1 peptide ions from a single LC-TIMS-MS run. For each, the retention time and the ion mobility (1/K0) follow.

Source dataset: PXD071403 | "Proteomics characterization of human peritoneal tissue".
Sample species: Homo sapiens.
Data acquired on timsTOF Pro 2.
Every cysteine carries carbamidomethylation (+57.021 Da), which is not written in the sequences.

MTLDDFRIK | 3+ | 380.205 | 24.8 min | 0.717